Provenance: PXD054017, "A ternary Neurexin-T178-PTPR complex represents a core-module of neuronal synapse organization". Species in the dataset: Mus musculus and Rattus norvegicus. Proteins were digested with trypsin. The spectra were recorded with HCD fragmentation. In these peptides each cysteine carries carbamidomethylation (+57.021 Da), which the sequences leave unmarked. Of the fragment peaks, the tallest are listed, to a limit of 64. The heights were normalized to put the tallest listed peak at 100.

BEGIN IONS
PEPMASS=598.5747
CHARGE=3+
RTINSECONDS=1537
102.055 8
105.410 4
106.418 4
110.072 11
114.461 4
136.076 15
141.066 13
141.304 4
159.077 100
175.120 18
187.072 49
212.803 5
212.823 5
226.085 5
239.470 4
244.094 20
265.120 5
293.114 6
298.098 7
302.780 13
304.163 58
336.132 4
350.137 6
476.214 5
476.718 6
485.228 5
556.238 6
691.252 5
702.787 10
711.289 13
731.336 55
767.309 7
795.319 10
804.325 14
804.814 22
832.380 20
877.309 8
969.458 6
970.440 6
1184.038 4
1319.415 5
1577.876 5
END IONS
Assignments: 102.055 imm E | 110.072 imm H | 136.076 imm Y | 159.077 a2 | 175.120 y1 | 187.072 b2 | 226.085 b3-H2O | 244.094 b3 | 265.120 int. EY-CO | 293.114 int. EY | 298.098 int. CH | 304.163 y2 | 350.137 int. GEY | 476.214 y8-H2O²⁺ | 476.718 y8-NH3²⁺ | 485.228 y8²⁺ | 556.238 y9-H2O²⁺ | 702.787 y11-NH3²⁺ | 711.289 y11²⁺ | 731.336 y6 | 767.309 y12-NH3²⁺ | 795.319 y13-H2O²⁺ | 804.325 y13²⁺ | 832.380 y7 | 969.458 y8
Best match: DAGEYECHTPNTDER (0.99)
Calculated mass: 1792.6959 Da | Precursor mass error: +3.6 ppm | Matched intensity: 80% | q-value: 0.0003